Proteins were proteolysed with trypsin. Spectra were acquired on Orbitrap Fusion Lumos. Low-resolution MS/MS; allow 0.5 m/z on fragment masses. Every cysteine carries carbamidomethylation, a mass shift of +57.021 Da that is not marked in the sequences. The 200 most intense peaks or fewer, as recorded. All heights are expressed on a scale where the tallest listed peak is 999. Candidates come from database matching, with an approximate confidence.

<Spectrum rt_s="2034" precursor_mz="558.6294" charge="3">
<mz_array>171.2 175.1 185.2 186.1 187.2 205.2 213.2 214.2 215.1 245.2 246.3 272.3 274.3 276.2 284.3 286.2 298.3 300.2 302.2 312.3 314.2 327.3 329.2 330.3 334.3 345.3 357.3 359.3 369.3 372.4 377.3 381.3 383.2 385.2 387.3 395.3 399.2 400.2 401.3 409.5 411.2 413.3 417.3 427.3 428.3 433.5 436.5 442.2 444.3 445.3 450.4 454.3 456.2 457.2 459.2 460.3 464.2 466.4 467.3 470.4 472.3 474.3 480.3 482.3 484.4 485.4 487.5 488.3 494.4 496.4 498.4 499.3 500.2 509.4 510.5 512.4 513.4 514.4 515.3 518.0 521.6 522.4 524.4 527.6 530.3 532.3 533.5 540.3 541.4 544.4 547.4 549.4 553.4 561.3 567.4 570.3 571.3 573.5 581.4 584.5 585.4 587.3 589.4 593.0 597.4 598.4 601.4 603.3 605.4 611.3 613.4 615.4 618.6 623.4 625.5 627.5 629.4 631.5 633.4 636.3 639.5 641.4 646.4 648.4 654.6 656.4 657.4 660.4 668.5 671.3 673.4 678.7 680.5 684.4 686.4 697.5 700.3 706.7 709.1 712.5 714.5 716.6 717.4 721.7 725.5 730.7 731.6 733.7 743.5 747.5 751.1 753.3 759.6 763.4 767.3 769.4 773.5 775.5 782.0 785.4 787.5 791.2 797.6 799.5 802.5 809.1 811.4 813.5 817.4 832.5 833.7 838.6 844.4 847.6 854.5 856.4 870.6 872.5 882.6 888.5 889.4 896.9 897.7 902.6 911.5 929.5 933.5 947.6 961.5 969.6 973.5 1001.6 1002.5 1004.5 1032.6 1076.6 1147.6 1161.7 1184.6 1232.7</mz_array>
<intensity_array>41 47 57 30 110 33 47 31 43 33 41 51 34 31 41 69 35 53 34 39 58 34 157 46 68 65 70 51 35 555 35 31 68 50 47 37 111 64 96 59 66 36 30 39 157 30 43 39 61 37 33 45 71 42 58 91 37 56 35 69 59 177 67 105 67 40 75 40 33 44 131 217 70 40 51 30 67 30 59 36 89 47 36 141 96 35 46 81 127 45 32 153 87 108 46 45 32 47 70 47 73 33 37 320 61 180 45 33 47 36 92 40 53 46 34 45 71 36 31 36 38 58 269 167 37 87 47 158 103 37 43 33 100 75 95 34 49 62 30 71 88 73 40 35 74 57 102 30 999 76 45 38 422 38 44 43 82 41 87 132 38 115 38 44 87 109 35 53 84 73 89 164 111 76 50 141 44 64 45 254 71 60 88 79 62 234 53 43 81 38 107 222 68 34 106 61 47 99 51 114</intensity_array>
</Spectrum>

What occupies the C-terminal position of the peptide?
It is lysine (K).

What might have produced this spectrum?
VNDVVAFGEPSVDVVK - 0.99

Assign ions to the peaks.
y2 = 246.3, y3 = 345.3, y4 = 460.3, y6 = 646.4, y7 = 743.5, y7(2+) = 372.4, y9 = 929.5, y10 = 1076.6, y11 = 1147.6, b3 = 329.2, b4 = 428.3, b6 = 598.4, b8 = 802.5, y5-18 = 541.4, b11-18(2+) = 549.4, b13-18(2+) = 656.4

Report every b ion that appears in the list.
b3, b4, b6 and b8.

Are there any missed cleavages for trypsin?
No missed cleavages.